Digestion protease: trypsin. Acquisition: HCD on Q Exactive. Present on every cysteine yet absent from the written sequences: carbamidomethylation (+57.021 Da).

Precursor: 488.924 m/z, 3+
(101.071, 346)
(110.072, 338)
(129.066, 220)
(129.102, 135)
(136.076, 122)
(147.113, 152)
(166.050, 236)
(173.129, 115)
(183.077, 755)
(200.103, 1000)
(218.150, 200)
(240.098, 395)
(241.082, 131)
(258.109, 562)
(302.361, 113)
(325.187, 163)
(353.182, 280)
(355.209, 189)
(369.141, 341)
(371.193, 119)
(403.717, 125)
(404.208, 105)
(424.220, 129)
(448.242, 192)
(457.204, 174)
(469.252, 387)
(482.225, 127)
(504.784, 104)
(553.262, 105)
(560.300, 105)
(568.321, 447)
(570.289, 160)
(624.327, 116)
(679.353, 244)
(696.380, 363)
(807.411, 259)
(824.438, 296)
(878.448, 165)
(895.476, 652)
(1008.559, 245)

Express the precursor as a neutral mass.
Result 1463.750 Da; calc: (m/z − 1.00728) × 3.

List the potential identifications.
AQEQIAQQVNHAK
How sure: 99%

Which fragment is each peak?
101.071 [imm. Q], 110.072 [imm. H], 129.102 [y1-H2O], 147.113 [y1], 183.077 [b2-NH3], 200.103 [b2], 218.150 [y2], 240.098 [int(QE-H2O)], 258.109 [int(QE)], 353.182 [int(EQI-H2O)], 355.209 [y3], 371.193 [int(EQI)], 404.208 [y7-NH3 2+], 448.242 [y8 2+], 457.204 [b4], 469.252 [y4], 504.784 [y9 2+], 553.262 [b5-NH3], 560.300 [y10-NH3 2+], 568.321 [y5], 570.289 [b5], 624.327 [y11-H2O 2+], 679.353 [y6-NH3], 696.380 [y6], 807.411 [y7-NH3], 824.438 [y7], 878.448 [y8-NH3], 895.476 [y8], 1008.559 [y9]

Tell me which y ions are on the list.
y1, y2, y3, y4, y5, y6, y7, y8 and y9.

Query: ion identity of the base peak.
Ion b2 is the peak at m/z 200.103: the first 2 residues (AQ), charge 1+.

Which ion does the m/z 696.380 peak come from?
You are looking at y6 at m/z 696.380, which corresponds to the last 6 residues (QVNHAK), charge 1+.